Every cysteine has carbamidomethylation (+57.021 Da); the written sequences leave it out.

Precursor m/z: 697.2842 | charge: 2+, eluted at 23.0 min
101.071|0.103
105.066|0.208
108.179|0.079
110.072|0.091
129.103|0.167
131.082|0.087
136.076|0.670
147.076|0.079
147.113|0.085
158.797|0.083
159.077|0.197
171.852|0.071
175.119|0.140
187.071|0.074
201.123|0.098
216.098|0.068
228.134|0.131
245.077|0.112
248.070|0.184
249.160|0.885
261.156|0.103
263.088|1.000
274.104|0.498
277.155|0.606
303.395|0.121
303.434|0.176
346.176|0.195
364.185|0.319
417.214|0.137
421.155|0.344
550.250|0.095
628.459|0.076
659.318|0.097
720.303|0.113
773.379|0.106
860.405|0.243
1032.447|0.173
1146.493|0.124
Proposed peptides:
#1 SCNGDSGGPLNCR (90%)
Modifications: only the fixed ones; Formula: C51H84N20O22S2; Calculated mass: 1392.5510 Da; Mass error: +2.0 ppm; Protein match: Chymotrypsin-like elastase family member 2A (Cela2a, P05208); Protein positions: 213-225; Taxon: Mus musculus; Observed mass: 1392.554 Da; Termini: one end was not made by the enzyme; Residues the ladder does not order: S1-C2, G4-D5, P9-C12
Fragment assignments: y8 = 860.405 | b2 = 248.070 | y10 = 1032.447 | y1 = 175.119 | y11 = 1146.493 | y7 = 773.379 | y5 = 659.318

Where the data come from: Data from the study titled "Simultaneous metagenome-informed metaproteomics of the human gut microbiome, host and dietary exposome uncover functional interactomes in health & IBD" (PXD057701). Species listed for the study: Homo sapiens and Mus musculus. Stool lysed in 5% SDS, S-trap tryptic digestion, Oasis HLB cleanup; nanoUPLC HSS T3 C18, 155 min gradient; Q Exactive HF-X data-dependent Top10 label-free acquisition. Proteolytic enzyme: trypsin. The spectra were recorded with HCD fragmentation.